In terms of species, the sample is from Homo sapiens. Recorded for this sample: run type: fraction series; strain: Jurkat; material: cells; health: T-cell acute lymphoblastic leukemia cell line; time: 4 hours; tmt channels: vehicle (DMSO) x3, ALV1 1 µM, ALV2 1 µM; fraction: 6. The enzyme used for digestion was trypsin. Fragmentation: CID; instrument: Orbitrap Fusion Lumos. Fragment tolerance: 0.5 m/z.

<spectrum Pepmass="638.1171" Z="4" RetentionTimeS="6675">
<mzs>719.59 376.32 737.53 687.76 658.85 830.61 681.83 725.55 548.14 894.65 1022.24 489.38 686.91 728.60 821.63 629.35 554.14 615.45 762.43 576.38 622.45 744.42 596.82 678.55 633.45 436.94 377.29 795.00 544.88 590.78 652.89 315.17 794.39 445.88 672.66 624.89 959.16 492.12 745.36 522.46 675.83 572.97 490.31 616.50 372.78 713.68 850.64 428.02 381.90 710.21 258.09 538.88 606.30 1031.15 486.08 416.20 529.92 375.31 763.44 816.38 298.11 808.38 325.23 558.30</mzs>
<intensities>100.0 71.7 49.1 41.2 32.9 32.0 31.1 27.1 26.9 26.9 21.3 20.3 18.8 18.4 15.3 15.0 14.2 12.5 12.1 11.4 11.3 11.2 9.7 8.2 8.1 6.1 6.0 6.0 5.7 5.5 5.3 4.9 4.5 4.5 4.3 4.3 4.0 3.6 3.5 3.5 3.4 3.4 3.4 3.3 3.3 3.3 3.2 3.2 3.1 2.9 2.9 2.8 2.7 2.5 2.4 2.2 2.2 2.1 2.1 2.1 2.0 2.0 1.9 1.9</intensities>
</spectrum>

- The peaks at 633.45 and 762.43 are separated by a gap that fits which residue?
  A gap of 128.98 fits glutamate (E), residue mass 129.04.

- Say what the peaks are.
  y1 +K[TMT6plex] (376.32); y2 +L (489.38); y3 +S (576.38); y4 +G (633.45); y5 +E (762.43); y6++ +Q (445.88); y7++ +W (538.88); b5++ (522.46); b6++ +T (572.97); b7++ +V (622.45); b8++ +E (686.91); b9++ +T (737.53); b10++ +W (830.61); b11++ +Q (894.65); b12++ +E (959.16); b14++ +GS (1031.15); y4-H2O (615.45); y5-H2O (744.42); b9-H2O++ (728.60); b10-H2O++ (821.63); b14-H2O++ (1022.24); y1 M+1 (377.29); y2 M+1 (490.31); y5-H2O M+1 (745.36); y5 M+1 (763.44)

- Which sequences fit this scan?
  {"[TMT6plex]-K[TMT6plex]EEVVTVETWQEGSLK[TMT6plex]": "99%"}

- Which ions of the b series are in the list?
  b5, b6, b7, b8, b9, b10, b11, b12 and b14.

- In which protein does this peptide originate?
  Glutathione S-transferase P (GSTP1, P09211), residues 30 to 45.